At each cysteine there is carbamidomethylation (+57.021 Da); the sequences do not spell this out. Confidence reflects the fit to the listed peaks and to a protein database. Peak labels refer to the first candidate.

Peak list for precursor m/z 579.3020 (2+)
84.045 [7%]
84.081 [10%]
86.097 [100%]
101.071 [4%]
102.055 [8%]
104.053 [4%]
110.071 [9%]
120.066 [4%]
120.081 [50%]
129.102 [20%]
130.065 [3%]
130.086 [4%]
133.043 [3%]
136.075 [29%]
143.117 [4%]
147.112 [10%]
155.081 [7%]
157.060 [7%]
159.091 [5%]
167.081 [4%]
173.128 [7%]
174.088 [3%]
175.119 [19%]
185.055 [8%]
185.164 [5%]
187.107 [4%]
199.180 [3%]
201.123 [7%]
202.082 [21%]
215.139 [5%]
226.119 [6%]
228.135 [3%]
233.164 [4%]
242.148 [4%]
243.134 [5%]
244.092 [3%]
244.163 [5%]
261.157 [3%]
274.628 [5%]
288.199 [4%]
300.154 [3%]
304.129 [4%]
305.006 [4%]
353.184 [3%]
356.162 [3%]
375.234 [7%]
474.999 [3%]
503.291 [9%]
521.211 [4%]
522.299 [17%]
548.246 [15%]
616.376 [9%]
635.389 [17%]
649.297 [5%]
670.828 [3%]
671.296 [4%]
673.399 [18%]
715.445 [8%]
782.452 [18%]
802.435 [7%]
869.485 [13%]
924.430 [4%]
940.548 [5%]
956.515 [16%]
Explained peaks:
175.119 y1+ +R
288.199 y2+ +L
375.234 y3+ +S
522.299 y4+ +F
635.389 y5+ +L
782.452 y6+ +F
869.485 y7+ +S
956.515 y8+ +S
202.082 b2+ +SN
185.055 b2-NH3+
174.088 a2+
173.128 int SL-CO
201.123 int SL
233.164 int FL-CO
261.157 int FL
86.097 L/I immonium
120.081 F immonium
Proposed sequence: SNSSFLFSLR
P(correct): 99%
Could also be: nothing close
Mass error: +1.5 ppm
Intensity explained: 51%
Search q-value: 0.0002
Neutral mass: 1156.589 Da

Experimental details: The protein sample was treated with trypsin for digestion. Fragment spectra were generated by HCD and measured on Q Exactive HF-X.